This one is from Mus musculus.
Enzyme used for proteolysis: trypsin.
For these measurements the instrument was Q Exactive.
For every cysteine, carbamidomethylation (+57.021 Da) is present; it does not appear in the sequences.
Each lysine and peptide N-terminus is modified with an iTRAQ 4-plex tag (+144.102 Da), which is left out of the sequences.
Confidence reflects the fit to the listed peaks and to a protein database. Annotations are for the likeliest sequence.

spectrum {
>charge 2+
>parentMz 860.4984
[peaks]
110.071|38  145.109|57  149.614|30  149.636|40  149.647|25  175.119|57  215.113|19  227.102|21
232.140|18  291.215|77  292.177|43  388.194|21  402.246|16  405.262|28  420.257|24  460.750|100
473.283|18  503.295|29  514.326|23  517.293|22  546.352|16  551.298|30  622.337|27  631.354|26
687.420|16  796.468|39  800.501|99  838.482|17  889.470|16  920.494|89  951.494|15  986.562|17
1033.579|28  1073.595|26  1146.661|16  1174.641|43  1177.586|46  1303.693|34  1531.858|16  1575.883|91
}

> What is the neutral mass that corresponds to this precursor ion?
Take the m/z, subtract 1.00728, multiply what remains by 2, and you get 1718.982 Da.

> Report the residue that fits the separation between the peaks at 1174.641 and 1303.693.
The separation is 129.052, consistent with glutamate (E) at residue mass 129.043.

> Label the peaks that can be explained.
175.119 is y1, 232.140 is y2, 473.283 is y4, 687.420 is y6, 800.501 is y7, 986.562 is y9, 1073.595 is y10, 1174.641 is y11, 1303.693 is y12, 546.352 is b2, 920.494 is b6, 460.750 is b6^2, 1033.579 is b7, 517.293 is b7^2, 1146.661 is b8, 215.113 is y2-NH3, 145.109 is tag ion

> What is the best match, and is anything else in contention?
KETSADILTQIGR - near certain